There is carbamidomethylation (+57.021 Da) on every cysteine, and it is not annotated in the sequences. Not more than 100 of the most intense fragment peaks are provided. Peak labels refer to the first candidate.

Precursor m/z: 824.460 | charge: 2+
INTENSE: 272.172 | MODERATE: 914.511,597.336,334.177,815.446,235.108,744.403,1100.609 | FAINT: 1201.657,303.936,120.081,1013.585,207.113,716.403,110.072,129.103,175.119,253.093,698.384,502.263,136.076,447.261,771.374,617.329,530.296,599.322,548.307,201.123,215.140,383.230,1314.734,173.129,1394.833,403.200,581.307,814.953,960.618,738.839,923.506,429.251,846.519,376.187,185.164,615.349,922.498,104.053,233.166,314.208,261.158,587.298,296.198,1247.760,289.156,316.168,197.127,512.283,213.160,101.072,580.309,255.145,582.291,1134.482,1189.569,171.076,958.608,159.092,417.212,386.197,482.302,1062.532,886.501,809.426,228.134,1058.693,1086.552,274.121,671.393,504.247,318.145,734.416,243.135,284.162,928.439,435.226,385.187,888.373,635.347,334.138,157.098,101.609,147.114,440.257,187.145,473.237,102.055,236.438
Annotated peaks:
175.119 y1 +R
272.172 y2 +P
597.336 y5 +PID
744.403 y6 +F
815.446 y7 +A
914.511 y8 +V
1013.585 y9 +V
1100.609 y10 +S
1201.657 y11 +T
1314.734 y12 +L
235.108 b2 +SF
334.177 b3 +V
447.261 b4 +L
548.307 b5 +T
635.347 b6 +S
734.416 b7 +V
255.145 y2-NH3
580.309 y5-NH3
316.168 b3-H2O
429.251 b4-H2O
530.296 b5-H2O
617.329 b6-H2O
716.403 b7-H2O
886.501 b9-H2O
207.113 a2
185.164 int. VL-CO
187.145 int. LT-CO
197.127 int. LT-H2O
213.160 int. VL
215.140 int. LT
296.198 int. VLT-H2O
314.208 int. VLT
473.237 int. FPID
120.081 F immonium
Top hit: SFVLTSVVAFPIDPR
Posterior probability: 0.99
Alternatives: nothing close
Mods: none
Theoretical neutral mass: 1646.9032 Da
Taxon: Mus musculus
Precursor neutral mass: 1646.905 Da
Order not shown by the fragments: S1-F2, P11-D13

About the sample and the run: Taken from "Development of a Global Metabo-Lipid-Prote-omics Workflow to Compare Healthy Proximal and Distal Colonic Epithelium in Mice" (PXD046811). Material from Mus musculus was analysed. Conditions of this sample: genotype: wild type; health: healthy. Proteins were proteolysed with trypsin. Spectra were acquired by HCD fragmentation; the instrument was Q Exactive HF-X.